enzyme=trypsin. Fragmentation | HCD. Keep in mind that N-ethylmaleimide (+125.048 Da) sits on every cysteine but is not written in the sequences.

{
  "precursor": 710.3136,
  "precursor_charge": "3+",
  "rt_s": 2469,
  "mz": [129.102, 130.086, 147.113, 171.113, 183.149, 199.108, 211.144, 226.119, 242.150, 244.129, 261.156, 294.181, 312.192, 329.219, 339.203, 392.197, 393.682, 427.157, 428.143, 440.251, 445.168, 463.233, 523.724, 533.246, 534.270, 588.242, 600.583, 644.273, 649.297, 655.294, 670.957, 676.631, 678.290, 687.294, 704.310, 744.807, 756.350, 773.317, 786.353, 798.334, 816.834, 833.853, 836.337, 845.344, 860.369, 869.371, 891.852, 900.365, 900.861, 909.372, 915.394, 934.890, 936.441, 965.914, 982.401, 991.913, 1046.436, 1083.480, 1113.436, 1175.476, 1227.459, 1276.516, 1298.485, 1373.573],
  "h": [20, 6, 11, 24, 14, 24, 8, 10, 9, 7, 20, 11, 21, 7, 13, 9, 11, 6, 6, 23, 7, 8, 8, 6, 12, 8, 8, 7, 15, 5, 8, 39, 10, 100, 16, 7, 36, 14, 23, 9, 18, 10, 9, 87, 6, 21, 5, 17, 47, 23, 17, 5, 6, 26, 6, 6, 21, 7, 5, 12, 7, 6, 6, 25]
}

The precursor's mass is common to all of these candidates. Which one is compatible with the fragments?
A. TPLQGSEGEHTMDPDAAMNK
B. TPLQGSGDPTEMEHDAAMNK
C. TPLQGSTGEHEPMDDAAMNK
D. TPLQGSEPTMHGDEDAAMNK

TPLQGSGDPTEMEHDAAMNK, choice B.

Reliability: 0.98
Explained peaks: 129.102 (y1-H2O); 130.086 (y1-NH3); 147.113 (y1); 171.113 (a2); 183.149 (int PL-CO); 199.108 (b2); 211.144 (int PL); 242.150 (int LQ); 244.129 (y2-NH3); 261.156 (y2); 294.181 (b3-H2O); 312.192 (b3); 339.203 (int PLQ); 392.197 (y3); 393.682 (y7++); 440.251 (b4); 463.233 (y4); 523.724 (y9++); 534.270 (y5); 588.242 (y10++); 649.297 (y6); 676.631 (y19+++); 678.290 (y12-H2O++); 687.294 (y12++); 704.310 (p-H2O+++); 744.807 (y13++); 756.350 (b8); 773.317 (y14++); 786.353 (y7); 798.334 (b15++); 816.834 (y15++); 833.853 (b16++); 836.337 (y16-H2O++); 845.344 (y16++); 860.369 (b17-H2O++); 869.371 (b17++); 900.365 (y17-H2O++); 900.861 (y17-NH3++); 909.372 (y17++); 915.394 (y8); 934.890 (b18++); 936.441 (b10-H2O); 965.914 (y18++); 991.913 (b19++); 1046.436 (y9); 1175.476 (y10); 1276.516 (y11); 1373.573 (y12)